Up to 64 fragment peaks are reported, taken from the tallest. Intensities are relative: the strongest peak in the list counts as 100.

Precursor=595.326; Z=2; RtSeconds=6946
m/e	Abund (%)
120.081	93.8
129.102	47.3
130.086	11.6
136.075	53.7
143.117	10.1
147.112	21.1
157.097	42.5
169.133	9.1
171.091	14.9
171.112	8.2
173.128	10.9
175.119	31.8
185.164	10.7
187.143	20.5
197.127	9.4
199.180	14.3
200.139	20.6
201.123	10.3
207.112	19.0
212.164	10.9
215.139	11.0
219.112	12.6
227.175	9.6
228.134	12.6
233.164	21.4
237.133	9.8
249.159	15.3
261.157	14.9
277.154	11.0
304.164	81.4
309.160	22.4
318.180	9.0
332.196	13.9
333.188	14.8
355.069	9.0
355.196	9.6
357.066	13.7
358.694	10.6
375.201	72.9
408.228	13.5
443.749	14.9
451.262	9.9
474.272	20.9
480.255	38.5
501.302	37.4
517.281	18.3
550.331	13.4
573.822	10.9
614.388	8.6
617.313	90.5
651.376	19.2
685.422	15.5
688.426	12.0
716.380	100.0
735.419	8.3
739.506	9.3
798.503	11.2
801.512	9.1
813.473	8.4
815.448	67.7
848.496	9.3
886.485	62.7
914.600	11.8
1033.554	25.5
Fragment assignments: 120.081 immonium F, 129.102 a1, 143.117 int AV-CO, 157.097 b1, 171.112 int AV, 175.119 y1, 219.112 int FA, 237.133 int VH, 304.164 b2, 309.160 y5^2, 318.180 int FAV, 333.188 y3, 358.694 y6^2, 375.201 b3, 408.228 y7^2, 443.749 y8^2, 474.272 b4, 480.255 y4, 517.281 y9^2, 617.313 y5, 716.380 y6, 815.448 y7, 886.485 y8, 1033.554 y9
Sequence: [Carbamyl]-LFAVVHFASR, probability 0.99
Elemental formula: C56H84N16O13
Monoisotopic mass: 1188.6404 Da
Cleavages seen: 8 of 9
Order not fixed by the main ion series: A8-S9

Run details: Sample from Homo sapiens. Recorded for this sample: run type: fraction series; strain: HEK293; material: cells; dose: 1 mg peptide; fraction: 06. Protease used: trypsin. Fragmentation type: HCD.